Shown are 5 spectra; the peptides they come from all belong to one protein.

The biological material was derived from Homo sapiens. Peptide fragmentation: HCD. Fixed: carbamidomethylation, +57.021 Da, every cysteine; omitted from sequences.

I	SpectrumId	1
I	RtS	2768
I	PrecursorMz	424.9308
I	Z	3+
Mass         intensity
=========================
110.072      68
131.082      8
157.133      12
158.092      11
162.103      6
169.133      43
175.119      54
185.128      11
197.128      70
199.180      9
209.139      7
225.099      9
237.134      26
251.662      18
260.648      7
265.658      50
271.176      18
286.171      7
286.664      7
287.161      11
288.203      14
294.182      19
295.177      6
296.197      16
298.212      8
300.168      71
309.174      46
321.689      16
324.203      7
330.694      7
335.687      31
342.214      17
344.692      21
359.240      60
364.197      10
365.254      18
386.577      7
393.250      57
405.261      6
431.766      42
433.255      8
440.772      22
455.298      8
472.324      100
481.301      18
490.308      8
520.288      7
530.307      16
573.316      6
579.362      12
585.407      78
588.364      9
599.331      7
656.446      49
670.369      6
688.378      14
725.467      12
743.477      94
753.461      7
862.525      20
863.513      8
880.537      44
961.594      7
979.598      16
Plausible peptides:
- PPVVHSALLALR - 0.99
Explained peaks:
110.072 → H immonium
157.133 → AL-28 internal
158.092 → y1-17
169.133 → PV-28 internal
175.119 → y1
185.128 → AL internal
197.128 → PV internal
209.139 → VH-28 internal
225.099 → HS internal
237.134 → VH internal
265.658 → b5^2+
271.176 → y2-17
288.203 → y2
294.182 → b3
296.197 → PVV internal
298.212 → ALL internal
300.168 → b6-18^2+
309.174 → b6^2+
335.687 → b7-18^2+
342.214 → y3-17
344.692 → b7^2+
359.240 → y3
365.254 → a4
393.250 → b4
431.766 → y8-18^2+
433.255 → PVVH internal
440.772 → y8^2+
455.298 → y4-17
472.324 → y4
481.301 → y9-18^2+
490.308 → y9^2+
520.288 → PVVHS internal
530.307 → b5
579.362 → y11-18^2+
585.407 → y5
588.364 → y11^2+
599.331 → b6-18
656.446 → y6
670.369 → b7-18
688.378 → b7
725.467 → y7-18
743.477 → y7
862.525 → y8-18
863.513 → y8-17
880.537 → y8
961.594 → y9-18
979.598 → y9

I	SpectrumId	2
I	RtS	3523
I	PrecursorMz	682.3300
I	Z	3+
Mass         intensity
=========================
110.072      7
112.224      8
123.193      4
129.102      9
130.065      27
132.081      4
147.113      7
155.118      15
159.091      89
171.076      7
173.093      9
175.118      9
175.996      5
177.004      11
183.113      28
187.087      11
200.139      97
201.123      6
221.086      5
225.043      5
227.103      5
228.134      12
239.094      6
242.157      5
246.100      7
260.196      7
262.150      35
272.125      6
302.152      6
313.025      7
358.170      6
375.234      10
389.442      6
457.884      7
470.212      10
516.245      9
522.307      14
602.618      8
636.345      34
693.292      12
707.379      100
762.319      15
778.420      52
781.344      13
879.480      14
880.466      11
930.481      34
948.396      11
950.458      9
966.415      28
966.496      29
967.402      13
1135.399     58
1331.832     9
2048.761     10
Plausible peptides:
- GSHPEGGASWLSTAANFLSR - 0.99
Explained peaks:
110.072 → H immonium
159.091 → W immonium
173.093 → TA internal
175.118 → y1
183.113 → LS-18 internal
201.123 → LS internal
227.103 → PE internal
262.150 → y2
358.170 → TAAN internal
375.234 → y3
522.307 → y4
636.345 → y5
693.292 → b8
707.379 → y6
762.319 → b9-18
778.420 → y7
948.396 → b10-18
966.415 → b10
966.496 → y9

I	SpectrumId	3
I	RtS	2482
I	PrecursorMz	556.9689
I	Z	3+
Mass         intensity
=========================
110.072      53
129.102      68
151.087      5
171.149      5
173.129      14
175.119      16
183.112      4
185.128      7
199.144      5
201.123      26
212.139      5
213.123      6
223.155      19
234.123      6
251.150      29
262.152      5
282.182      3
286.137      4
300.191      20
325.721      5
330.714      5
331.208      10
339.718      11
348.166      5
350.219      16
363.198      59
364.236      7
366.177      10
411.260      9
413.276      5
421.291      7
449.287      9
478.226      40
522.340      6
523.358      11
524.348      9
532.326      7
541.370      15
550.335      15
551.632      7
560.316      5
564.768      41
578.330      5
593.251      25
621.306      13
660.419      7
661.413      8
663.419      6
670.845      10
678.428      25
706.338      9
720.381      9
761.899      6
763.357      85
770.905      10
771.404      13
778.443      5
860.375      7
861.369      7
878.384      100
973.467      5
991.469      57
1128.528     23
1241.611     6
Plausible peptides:
- KTVVLHIDGLDDTSR - 0.99
Explained peaks:
110.072 → H immonium
171.149 → VV-28 internal
173.129 → TV-28 internal
175.119 → y1
183.112 → TV-18 internal
199.144 → VV internal
201.123 → TV internal
212.139 → b2-18
213.123 → b2-17
223.155 → LH-28 internal
251.150 → LH internal
262.152 → y2
282.182 → TVV-18 internal
300.191 → TVV internal
330.714 → b6-18^2+
331.208 → b6-17^2+
339.718 → b6^2+
350.219 → VLH internal
363.198 → y3
364.236 → LHI internal
366.177 → HID internal
411.260 → b4-17
413.276 → TVVL internal
449.287 → VVLH internal
478.226 → y4
523.358 → b5-18
524.348 → b5-17
541.370 → b5
564.768 → y10^2+
593.251 → y5
621.306 → y11^2+
660.419 → b6-18
670.845 → y12^2+
678.428 → b6
706.338 → y6
720.381 → y13^2+
761.899 → y14-18^2+
763.357 → y7
770.905 → y14^2+
771.404 → y14^2+ isotope
860.375 → y8-18
878.384 → y8
973.467 → y9-18
991.469 → y9
1128.528 → y10
1241.611 → y11

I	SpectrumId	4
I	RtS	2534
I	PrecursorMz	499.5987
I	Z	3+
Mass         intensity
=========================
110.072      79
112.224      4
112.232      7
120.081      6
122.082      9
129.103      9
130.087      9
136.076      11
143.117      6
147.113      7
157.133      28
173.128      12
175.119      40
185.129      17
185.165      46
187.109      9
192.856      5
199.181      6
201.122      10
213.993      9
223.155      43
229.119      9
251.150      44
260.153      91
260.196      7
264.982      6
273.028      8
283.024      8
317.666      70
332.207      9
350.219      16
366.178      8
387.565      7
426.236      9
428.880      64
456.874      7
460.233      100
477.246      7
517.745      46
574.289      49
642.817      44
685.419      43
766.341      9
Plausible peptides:
- VLHIDGLDDTSRR - 0.99
Explained peaks:
110.072 → H immonium
175.119 → y1
185.165 → a2
201.122 → ID-28 internal
229.119 → ID internal
251.150 → y4-18^2+
260.153 → y4^2+
317.666 → y5^2+
332.207 → b3-18
350.219 → b3
366.178 → y6-18^2+
428.880 → y11^3+
460.233 → y8^2+
517.745 → y9^2+
574.289 → y10^2+
642.817 → y11^2+

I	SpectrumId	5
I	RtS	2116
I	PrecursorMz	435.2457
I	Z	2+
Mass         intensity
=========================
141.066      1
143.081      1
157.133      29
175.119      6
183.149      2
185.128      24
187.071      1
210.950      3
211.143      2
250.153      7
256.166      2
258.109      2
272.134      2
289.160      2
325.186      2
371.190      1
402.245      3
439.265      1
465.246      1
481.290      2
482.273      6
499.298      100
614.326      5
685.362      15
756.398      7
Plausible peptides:
- LAADPLNR - 0.99
Explained peaks:
143.081 → AA internal
157.133 → a2
175.119 → y1
183.149 → PL-28 internal
185.128 → b2
187.071 → AD internal
211.143 → PL internal
250.153 → y4^2+
256.166 → b3
258.109 → AAD internal
272.134 → y2-17
289.160 → y2
325.186 → PLN internal
371.190 → b4
402.245 → y3
481.290 → y4-18
482.273 → y4-17
499.298 → y4
614.326 → y5
685.362 → y6
756.398 → y7

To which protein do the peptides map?
Armadillo repeat-containing protein 1 (ARMC1, Q9NVT9).

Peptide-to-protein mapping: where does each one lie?
LAADPLNR (24-31), PPVVHSALLALR (53-64), KTVVLHIDGLDDTSR (143-157), VLHIDGLDDTSRR (146-158), GSHPEGGASWLSTAANFLSR (259-278).

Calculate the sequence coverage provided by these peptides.
That is 56 of 282 residues, so 20%.